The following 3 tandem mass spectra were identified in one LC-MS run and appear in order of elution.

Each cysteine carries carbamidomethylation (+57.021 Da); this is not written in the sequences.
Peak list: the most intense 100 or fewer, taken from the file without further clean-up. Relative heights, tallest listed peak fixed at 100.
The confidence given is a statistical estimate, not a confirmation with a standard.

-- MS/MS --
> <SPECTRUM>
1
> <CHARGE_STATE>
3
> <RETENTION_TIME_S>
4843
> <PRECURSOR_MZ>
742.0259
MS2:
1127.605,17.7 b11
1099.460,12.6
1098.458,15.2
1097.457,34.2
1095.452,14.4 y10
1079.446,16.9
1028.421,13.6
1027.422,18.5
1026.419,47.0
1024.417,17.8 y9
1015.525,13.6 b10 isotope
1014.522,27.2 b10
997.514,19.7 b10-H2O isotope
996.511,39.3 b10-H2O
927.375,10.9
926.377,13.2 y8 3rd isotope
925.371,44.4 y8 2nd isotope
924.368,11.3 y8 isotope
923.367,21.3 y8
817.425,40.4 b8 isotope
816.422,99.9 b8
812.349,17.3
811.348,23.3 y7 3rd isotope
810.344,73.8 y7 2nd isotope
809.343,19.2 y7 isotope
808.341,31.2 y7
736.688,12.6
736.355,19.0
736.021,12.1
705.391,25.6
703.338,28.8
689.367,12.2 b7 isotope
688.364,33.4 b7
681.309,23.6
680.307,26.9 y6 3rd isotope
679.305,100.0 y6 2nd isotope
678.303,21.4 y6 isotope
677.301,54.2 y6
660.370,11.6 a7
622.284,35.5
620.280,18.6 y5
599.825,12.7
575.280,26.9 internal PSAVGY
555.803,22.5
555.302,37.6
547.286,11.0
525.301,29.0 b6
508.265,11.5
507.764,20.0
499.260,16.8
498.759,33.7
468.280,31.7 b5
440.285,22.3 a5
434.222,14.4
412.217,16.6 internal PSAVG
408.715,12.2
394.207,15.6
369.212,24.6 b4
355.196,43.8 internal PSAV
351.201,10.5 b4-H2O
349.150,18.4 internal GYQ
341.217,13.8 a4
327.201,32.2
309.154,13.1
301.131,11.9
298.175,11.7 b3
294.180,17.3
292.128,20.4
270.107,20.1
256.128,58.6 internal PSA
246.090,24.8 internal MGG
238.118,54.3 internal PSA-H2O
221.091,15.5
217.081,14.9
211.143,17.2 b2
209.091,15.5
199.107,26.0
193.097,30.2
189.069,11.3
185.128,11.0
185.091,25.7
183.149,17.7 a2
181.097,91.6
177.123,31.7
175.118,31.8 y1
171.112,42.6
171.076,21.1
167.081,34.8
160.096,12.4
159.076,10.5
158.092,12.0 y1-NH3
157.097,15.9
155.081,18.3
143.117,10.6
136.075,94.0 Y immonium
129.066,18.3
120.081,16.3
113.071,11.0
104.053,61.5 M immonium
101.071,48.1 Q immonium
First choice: IPSAVGYQPTLATDMGGMQER as its M+2 isotope
Conf.: 95%
Calculated mass: 2221.0507 Da
Intensity explained: 56%
Bond coverage: 15 of 20
From protein: ATP synthase subunit beta (bma-atp-2, A0A0H5SQ34)
Neutral mass: 2223.056 Da (M+2 peak)

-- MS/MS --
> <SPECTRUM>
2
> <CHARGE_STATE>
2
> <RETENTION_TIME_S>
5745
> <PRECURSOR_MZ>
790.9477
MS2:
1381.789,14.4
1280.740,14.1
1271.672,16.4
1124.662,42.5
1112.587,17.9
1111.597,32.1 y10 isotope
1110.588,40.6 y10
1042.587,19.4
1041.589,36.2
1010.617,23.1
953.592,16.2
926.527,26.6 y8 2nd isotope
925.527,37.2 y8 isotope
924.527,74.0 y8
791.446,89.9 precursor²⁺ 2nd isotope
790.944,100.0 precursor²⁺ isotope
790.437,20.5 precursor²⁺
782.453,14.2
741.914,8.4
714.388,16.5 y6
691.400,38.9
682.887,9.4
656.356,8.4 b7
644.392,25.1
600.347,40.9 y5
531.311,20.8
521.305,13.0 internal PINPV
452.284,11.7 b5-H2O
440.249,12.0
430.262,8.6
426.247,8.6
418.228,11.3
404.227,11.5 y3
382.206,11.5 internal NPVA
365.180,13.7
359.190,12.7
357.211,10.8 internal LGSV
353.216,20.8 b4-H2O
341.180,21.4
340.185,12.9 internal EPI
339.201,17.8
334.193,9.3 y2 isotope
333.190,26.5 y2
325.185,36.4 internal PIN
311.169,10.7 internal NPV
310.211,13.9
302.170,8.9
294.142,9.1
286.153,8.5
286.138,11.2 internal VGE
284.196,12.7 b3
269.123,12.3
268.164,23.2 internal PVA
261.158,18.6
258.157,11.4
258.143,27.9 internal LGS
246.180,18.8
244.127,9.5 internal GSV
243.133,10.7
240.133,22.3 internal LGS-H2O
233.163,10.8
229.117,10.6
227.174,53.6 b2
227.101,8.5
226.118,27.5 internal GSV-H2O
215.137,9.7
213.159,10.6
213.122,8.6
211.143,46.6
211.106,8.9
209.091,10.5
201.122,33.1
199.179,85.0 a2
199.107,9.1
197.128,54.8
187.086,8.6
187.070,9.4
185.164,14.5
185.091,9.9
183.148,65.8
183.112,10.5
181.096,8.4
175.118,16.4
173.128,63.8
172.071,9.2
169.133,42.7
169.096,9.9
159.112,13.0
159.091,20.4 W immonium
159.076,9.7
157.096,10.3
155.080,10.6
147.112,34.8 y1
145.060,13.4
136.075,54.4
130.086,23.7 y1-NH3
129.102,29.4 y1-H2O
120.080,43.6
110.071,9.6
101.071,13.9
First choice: LLGSVGEPINPVAWK as its M+1 isotope
Conf.: 99%
Calculated mass: 1578.8770 Da
Intensity explained: 46%
Bond coverage: 9 of 14
From protein: Acetyl-coenzyme A synthetase (Bma-acs-19, A0A1P6BVP6)
Neutral mass: 1579.881 Da (M+1 peak)

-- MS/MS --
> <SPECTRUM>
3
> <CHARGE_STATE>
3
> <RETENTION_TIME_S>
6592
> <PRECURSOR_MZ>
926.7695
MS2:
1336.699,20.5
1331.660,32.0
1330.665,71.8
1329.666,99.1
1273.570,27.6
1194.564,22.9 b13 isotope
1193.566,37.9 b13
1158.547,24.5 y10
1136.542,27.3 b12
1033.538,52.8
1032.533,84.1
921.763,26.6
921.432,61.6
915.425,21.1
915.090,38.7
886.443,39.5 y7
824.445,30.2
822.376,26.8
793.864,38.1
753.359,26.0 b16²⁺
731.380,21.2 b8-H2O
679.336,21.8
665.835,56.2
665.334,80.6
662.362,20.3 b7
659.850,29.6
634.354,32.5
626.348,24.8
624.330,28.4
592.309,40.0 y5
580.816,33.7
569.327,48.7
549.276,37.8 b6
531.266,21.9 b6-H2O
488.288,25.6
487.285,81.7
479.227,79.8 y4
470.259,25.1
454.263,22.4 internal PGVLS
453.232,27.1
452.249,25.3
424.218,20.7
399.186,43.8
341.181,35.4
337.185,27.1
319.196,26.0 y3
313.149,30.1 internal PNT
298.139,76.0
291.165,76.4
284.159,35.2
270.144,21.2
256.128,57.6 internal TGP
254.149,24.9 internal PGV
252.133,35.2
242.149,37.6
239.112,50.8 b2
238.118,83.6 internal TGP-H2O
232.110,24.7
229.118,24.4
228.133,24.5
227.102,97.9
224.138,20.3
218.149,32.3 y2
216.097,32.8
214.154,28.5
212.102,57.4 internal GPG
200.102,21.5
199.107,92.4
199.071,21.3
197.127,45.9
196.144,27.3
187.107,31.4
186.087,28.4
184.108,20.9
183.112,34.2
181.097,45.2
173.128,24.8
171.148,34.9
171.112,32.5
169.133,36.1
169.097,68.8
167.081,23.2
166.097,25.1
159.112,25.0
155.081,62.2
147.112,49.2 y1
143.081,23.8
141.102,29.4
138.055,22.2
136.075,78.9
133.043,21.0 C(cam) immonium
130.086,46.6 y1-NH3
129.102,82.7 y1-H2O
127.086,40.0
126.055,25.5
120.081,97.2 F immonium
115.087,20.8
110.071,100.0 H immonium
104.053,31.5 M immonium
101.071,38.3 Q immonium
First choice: HTGPGVLSMANAGPNTN[Deamidated]GSQFFICTAK
Conf.: 95%
Calculated mass: 2777.2901 Da
Intensity explained: 31%
Bond coverage: 13 of 26
From protein: Peptidyl-prolyl cis-trans isomerase (Bm1_55850, A0A0J9XUF2)
Neutral mass: 2777.287 Da

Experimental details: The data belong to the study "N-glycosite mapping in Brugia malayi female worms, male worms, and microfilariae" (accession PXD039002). Species of origin: Brugia malayi. Sample details: material: microfilariae; time: microfilariae; treatment: PNGase F deglycosylation in 18O water; extract: total tryptic peptides (no enrichment). Enzyme used for proteolysis: trypsin. The measurements used Q Exactive as the mass spectrometer and HCD for fragmentation.